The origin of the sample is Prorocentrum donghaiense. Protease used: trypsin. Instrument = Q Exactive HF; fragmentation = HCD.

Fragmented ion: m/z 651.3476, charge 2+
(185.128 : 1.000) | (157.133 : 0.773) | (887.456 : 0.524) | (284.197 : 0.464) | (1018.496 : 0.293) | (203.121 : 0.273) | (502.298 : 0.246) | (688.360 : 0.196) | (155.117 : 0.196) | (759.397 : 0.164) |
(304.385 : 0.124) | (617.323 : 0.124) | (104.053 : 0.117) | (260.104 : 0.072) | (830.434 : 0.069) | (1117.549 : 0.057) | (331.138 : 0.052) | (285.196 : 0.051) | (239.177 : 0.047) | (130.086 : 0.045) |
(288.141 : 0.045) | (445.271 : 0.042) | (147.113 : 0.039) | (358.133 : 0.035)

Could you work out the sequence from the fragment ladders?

For precursor m/z 651.3476 and charge 2+: neutral mass 1300.681 Da.

y series, reading in from the C-terminus, initial value water plus a proton (19.018):
y1 147.113: +128.095 = K
y? 445.271: +298.158 = a gap, not read here
y? 502.298: +57.027 = G
y? 617.323: +115.025 = D
y? 688.360: +71.037 = A
y? 759.397: +71.037 = A
y? 830.434: +71.037 = A
y? 887.456: +57.022 = G
y? 1018.496: +131.040 = M
What remains between the final y ion and the whole peptide (MH+)? 283.19 = a gap, not read here

From a start of one proton (1.007), the b ions read from the N-terminal end:
b2 185.128: +184.121 = possibly A + L/I
b3 284.197: +99.069 = V

Combined: {184.121}VMGAAADG{298.158}K. These steps give only the mass of each gap.

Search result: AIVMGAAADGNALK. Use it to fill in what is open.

AI accounts for the 184.121 gap (calc. 184.121).
NAL accounts for the 298.158 gap (calc. 298.164).
Total: 1300.681 Da calculated, 1300.681 Da from the precursor.

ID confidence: confident
Assignments: 104.053 (imm M) | 130.086 (y1-17) | 147.113 (y1) | 157.133 (a2) | 185.128 (b2) | 260.104 (int(MGA)) | 284.197 (b3) | 358.133 (int(ADGN)) | 445.271 (y4) | 502.298 (y5) | 617.323 (y6) | 688.360 (y7) | 759.397 (y8) | 830.434 (y9) | 887.456 (y10) | 1018.496 (y11)